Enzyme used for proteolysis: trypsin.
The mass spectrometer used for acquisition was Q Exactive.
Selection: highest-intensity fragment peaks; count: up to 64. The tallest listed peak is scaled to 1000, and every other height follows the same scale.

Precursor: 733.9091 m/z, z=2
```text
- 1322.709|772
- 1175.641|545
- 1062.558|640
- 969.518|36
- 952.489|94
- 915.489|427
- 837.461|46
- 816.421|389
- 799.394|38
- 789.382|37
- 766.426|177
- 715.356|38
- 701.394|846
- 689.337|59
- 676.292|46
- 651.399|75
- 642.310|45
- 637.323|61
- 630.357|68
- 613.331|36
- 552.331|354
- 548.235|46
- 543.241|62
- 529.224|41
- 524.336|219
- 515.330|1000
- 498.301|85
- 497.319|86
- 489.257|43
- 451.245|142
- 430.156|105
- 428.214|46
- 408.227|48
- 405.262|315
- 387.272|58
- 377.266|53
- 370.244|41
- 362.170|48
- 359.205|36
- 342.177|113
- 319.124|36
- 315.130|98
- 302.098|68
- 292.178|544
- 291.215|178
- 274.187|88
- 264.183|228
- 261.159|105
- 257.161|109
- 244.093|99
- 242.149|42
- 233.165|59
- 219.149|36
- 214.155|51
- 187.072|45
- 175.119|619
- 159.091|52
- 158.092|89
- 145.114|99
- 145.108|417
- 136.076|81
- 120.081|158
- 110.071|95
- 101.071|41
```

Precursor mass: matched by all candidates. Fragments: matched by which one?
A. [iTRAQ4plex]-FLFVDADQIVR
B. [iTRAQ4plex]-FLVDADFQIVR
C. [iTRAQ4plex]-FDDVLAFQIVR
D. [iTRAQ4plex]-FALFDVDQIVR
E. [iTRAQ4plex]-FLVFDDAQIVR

A, namely [iTRAQ4plex]-FLFVDADQIVR. Matching the b and y ions to the spectrum gives 17 for A, 9 for B, 7 for C, 9 for D and 13 for E.

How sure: 99%
Fragment annotation: 515.330 is y4 | 701.394 is y6 | 1062.558 is y9 | 175.119 is y1 | 1175.641 is y10 | 292.178 is b1 | 915.489 is y8 | 145.108 is whole tag | 816.421 is y7 | 552.331 is b3 | 405.262 is b2 | 264.183 is a1 | 524.336 is a3 | 766.426 is b5 | 120.081 is imm. F | 257.161 is y2-NH3 | 261.159 is int. LF | 430.156 is int. DADQ | 244.093 is int. DQ | 315.130 is int. ADQ | 952.489 is b7 | 158.092 is y1-NH3 | 274.187 is y2 | 497.319 is y4-H2O | 498.301 is y4-NH3 | 651.399 is b4 | 302.098 is int. DAD | 630.357 is y5 | 233.165 is int. LF-CO | 387.272 is y3 | 377.266 is a2 | 214.155 is int. QI-CO | 362.170 is int. FVD | 428.214 is int. ADQI | 837.461 is b6 | 187.072 is int. DA | 242.149 is int. QI | 370.244 is y3-NH3 | 101.071 is imm. Q | 799.394 is y7-NH3 | 613.331 is y5-NH3